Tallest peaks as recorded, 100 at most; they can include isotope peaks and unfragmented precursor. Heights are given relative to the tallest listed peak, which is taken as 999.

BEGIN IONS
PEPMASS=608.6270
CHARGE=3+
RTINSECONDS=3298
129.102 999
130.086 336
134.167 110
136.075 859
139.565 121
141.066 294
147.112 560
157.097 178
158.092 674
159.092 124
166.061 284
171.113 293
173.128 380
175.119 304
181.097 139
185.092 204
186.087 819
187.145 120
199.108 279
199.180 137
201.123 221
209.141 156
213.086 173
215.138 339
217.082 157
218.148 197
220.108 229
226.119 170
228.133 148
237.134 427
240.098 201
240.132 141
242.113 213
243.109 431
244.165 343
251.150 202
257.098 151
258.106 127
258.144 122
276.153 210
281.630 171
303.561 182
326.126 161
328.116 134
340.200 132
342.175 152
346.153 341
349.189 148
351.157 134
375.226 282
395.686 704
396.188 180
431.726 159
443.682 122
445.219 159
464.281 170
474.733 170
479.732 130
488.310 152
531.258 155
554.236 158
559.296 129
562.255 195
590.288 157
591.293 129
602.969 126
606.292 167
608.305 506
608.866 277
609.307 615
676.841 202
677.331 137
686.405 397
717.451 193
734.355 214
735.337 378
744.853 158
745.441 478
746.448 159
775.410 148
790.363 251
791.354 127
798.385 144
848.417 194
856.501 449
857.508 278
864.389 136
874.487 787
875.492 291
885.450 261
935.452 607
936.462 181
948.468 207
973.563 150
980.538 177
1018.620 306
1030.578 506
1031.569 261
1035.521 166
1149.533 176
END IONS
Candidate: VHMGHLDVSLEQEMAK
Match probability: 0.90
Formula: C77H126N22O25S2
Monoisotopic mass: 1822.8706 Da
Mass error: -6.3 ppm
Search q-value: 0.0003
Labelled peaks: 129.102 -> y1-18, 130.086 -> y1-17, 147.112 -> y1, 201.123 -> y2-17, 209.141 -> a2, 218.148 -> y2, 237.134 -> b2, 281.630 -> b5^2, 326.126 -> internal-HMG, 349.189 -> y3, 395.686 -> b7^2, 396.188 -> b7^2 M+1, 445.219 -> b8^2, 479.732 -> b9-18^2, 562.255 -> b5, 606.292 -> y5, 735.337 -> y6, 790.363 -> b7, 848.417 -> y7, 935.452 -> y8, 936.462 -> y8 M+1, 1149.533 -> y10

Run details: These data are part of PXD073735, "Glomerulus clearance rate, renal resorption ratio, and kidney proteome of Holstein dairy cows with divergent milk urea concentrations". The sample was taken from Bos taurus. Sample details: strain: German Holstein; material: kidney cortex and medulla; medium: total mixed ration, 15% crude protein. Proteins were subjected to digestion with trypsin. Spectra from Q Exactive HF.